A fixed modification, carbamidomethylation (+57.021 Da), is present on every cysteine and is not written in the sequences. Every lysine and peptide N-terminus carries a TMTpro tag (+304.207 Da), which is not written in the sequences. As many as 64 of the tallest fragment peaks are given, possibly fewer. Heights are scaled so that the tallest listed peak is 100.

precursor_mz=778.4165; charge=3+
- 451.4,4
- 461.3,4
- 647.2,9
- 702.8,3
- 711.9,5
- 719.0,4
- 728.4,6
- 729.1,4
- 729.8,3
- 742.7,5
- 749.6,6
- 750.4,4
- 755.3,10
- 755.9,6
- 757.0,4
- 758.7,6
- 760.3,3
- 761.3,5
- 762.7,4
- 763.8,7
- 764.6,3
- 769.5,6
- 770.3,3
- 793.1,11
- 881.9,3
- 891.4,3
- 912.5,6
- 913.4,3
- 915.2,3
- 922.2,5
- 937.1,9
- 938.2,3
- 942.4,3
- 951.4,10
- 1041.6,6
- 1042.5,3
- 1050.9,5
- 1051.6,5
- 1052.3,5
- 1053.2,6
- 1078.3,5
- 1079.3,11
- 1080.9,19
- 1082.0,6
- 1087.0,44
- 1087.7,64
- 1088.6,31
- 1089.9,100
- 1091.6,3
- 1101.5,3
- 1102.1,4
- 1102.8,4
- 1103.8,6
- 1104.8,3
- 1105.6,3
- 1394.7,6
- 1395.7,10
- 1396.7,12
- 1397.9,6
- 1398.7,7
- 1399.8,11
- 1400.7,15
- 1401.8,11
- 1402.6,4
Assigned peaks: none made
Candidate sequences: none found

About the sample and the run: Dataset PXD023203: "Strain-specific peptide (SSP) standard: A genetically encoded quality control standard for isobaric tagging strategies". The analysed material came from Mus musculus. Recorded for this sample: material: liver; mixed channels: liver from 8 mouse strains (129S1/SvImJ, A/J, C57BL/6J, CAST/EiJ, NOD/ShiLtJ, NZO/HlLtJ, PWK/PhJ, WSB/EiJ). Enzyme: trypsin. Spectra were recorded on Orbitrap Eclipse using CID fragmentation. Fragment masses are of low resolution, good to about 0.5 m/z.